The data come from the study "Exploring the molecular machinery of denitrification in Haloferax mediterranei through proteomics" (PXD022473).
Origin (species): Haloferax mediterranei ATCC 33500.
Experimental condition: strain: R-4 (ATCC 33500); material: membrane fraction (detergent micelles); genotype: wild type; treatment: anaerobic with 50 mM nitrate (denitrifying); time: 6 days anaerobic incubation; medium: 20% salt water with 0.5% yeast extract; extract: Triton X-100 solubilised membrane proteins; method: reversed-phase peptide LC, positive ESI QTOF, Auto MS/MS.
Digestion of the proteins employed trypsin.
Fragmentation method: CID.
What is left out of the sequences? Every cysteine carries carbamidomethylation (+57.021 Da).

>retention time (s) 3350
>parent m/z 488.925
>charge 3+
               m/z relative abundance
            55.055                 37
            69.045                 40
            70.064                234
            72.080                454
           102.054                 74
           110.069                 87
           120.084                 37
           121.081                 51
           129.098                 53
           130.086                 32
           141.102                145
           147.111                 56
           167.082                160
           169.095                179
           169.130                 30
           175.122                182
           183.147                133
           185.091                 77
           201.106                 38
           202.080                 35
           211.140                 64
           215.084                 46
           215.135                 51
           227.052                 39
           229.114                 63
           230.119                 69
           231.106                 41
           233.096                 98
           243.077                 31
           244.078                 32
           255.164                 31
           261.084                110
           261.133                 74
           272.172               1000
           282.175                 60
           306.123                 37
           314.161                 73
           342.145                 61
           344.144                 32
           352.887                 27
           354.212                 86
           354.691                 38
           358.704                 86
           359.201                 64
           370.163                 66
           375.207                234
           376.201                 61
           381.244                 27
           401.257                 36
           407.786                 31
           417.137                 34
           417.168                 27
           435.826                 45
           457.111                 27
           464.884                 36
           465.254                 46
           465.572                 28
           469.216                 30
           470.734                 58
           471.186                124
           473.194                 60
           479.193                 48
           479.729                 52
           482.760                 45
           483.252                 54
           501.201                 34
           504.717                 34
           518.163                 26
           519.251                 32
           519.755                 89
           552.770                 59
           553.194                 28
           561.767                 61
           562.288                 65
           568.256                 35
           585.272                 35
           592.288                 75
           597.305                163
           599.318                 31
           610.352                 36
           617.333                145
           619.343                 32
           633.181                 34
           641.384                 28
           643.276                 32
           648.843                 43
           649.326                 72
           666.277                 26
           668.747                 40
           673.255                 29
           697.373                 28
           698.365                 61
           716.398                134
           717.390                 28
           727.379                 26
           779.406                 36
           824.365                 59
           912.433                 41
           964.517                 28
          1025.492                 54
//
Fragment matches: 175.122 (y1), 272.172 (y2), 824.365 (y7), 592.288 (y10²⁺), 648.843 (y11²⁺), 697.373 (y12²⁺), 169.095 (b2), 964.517 (b9), 482.760 (b9²⁺), 597.305 (b11²⁺), 141.102 (a2), 483.252 (precursor-NH3³⁺), 70.064 (immonium P), 72.080 (immonium V), 102.054 (immonium E), 110.069 (immonium H)
Peptide: APLFVLHGENDPR, probability 0.95
Elemental formula: C66H101N19O19; Monoisotopic mass: 1463.7521 Da; Backbone bonds with an ion: 7 of 12; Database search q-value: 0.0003; Protein: Dipeptidyl aminopeptidase/acylaminoacyl peptidase (dap2, I3R2R2); Location: 536-548; Species: Haloferax mediterranei